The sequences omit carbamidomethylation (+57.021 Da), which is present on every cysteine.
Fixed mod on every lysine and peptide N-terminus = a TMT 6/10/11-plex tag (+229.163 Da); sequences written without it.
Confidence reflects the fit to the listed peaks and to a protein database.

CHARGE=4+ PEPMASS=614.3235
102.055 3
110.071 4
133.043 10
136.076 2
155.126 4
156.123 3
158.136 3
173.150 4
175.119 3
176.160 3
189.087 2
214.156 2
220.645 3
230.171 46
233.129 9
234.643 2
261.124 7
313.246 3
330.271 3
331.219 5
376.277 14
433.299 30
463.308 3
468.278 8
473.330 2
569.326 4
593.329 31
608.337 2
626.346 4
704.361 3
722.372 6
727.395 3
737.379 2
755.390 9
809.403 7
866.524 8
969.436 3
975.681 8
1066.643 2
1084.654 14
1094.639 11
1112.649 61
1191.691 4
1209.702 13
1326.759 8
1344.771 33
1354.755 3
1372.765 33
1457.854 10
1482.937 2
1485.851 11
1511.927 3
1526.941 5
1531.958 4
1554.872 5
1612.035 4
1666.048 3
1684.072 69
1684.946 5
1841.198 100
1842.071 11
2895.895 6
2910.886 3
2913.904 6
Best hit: THTGEKPYICSECGK
Confidence: very high, 99%
Other candidates: none found
Modifications: only the fixed ones
Molecular formula: C97[13C]12H175N24[15N]3O32S2
Monoisotopic mass: 2453.2652 Da
Mass error: -0.1 ppm
Cleavages seen: 14 of 14
Measured neutral mass: 2453.265 Da
Stretches of unproven order: none
What each peak is:
102.055 3 Imm-E
110.071 4 Imm-H
133.043 10 Imm-C(cam)
136.076 2 Imm-Y
155.126 4 ?
156.123 3 ?
158.136 3 ?
173.150 4 ?
175.119 3 ?
176.160 3 ?
189.087 2 ?
214.156 2 ?
220.645 3 ?
230.171 46 cleaved tag
233.129 9 ?
234.643 2 b2^2+
261.124 7 ?
313.246 3 ?
330.271 3 ?
331.219 5 b1
376.277 14 y1
433.299 30 y2
463.308 3 ?
468.278 8 b2
473.330 2 ?
569.326 4 b3
593.329 31 y3
608.337 2 b4-18
626.346 4 b4
704.361 3 y4-18
722.372 6 y4
727.395 3 a5
737.379 2 b5-18
755.390 9 b5
809.403 7 y5
866.524 8 ?
969.436 3 y6
975.681 8 ?
1066.643 2 ?
1084.654 14 a6
1094.639 11 b6-18
1112.649 61 b6
1191.691 4 b7-18
1209.702 13 b7
1326.759 8 ?
1344.771 33 a8
1354.755 3 b8-18
1372.765 33 b8
1457.854 10 a9
1482.937 2 ?
1485.851 11 b9
1511.927 3 ?
1526.941 5 ?
1531.958 4 ?
1554.872 5 ?
1612.035 4 ?
1666.048 3 ?
1684.072 69 ?
1684.946 5 ?
1841.198 100 ?
1842.071 11 ?
2895.895 6 ?
2910.886 3 ?
2913.904 6 ?

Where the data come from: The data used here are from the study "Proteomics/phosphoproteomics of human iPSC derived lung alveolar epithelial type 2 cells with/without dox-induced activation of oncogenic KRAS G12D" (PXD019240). Source organism: Homo sapiens. Recorded for this sample: strain: iPSC line with NKX2-1 GFP and SFTPC tdTomato reporters; material: iPSC-derived alveolar epithelial type 2 cells; genotype: doxycycline-inducible KRAS G12D in AAVS1; extract: whole proteome; tmt mix: doxycycline vs vehicle. Peptides were generated by digestion with trypsin. Note that the instrument was Q Exactive HF-X. Fragment peaks have been charge-reduced to 1+ wherever their charge could be determined.